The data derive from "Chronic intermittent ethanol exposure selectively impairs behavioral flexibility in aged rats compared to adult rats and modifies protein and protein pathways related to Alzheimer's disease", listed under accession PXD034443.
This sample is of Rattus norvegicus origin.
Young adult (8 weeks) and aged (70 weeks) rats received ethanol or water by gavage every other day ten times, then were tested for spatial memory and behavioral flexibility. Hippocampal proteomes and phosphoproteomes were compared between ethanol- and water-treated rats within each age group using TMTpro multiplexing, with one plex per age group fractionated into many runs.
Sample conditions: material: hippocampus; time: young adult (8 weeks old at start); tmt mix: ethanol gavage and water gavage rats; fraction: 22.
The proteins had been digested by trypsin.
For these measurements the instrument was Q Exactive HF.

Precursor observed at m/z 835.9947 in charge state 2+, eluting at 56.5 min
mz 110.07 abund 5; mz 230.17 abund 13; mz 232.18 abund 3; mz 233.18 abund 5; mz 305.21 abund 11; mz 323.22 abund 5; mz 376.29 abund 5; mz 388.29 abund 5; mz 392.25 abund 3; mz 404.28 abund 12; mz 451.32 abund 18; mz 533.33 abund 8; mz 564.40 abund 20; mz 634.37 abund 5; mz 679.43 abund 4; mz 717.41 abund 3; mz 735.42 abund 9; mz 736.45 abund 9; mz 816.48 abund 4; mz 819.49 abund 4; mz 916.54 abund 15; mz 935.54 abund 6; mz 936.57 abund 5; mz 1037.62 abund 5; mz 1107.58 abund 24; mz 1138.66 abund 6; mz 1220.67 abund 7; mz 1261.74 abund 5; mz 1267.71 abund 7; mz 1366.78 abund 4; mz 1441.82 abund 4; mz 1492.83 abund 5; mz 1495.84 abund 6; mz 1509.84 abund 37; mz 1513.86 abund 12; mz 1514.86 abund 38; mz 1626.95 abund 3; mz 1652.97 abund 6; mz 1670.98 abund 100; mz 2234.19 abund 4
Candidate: [+304.2071]-VETTVTGN[+0.9840]IK[+304.2071]
ID confidence: 99%
Mods: a TMTpro tag on the N-terminus, deamidation on N8 and a TMTpro tag on K10
Chemical formula: C61[13C]14H129N13[15N]4O24
Theoretical neutral mass: 1669.9747 Da
Precursor error: +0.1 ppm
Share of listed intensity explained: 61%
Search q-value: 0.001
Fragment annotation:
* 451.32 = y1
* 564.40 = y2
* 679.43 = y3
* 736.45 = y4
* 936.57 = y6
* 1037.62 = y7
* 1138.66 = y8
* 1267.71 = y9
* 404.28 = b1
* 533.33 = b2
* 634.37 = b3
* 735.42 = b4
* 935.54 = b6
* 1107.58 = b8
* 1220.67 = b9
* 819.49 = y5-H2O
* 717.41 = b4-H2O
* 816.48 = b5-H2O
* 376.29 = a1
* 1670.98 = precursor
* 305.21 = whole tag